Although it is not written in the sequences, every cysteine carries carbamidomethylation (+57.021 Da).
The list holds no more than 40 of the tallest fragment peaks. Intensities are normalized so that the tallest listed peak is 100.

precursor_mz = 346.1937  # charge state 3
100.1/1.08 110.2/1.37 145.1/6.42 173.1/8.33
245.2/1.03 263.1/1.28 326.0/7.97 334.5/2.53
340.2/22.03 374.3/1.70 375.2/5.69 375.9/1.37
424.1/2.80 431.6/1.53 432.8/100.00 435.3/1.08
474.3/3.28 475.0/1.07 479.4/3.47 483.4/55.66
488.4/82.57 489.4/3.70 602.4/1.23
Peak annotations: y5 602.4 | y6(2+) +F 375.2 | y7(2+) +D 432.8 | y8(2+) +T 483.4 | b2 +AT 173.1 | y8-H2O(2+) 474.3 | a2 145.1 | prec-H2O(3+) 340.2
Candidates:
1. ATDFIDKVK: 99%
Elemental formula: C47H77N11O15 | Calculated mass: 1035.5601 Da | Mass error: -0.8 ppm | Explained intensity: 64% | Source protein: UPF0337 protein SAV0840 (SAV0840, Q99VG5) | Residues: 51-59 | Order not shown by the fragments: I5-K9

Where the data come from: The sample was obtained from Staphylococcus aureus subsp. aureus str. Newman. Experimental condition: strain: Newman; material: cells; medium: chemically defined medium without methionine; treatment: methionine addition after methionine deprivation; dose: 10 mM methionine; time: 240 min after methionine addition; method: Orbitrap Elite, label-free. The protease here was trypsin. The fragmentation method was CID. Expect fragment mass errors of up to 0.5 m/z.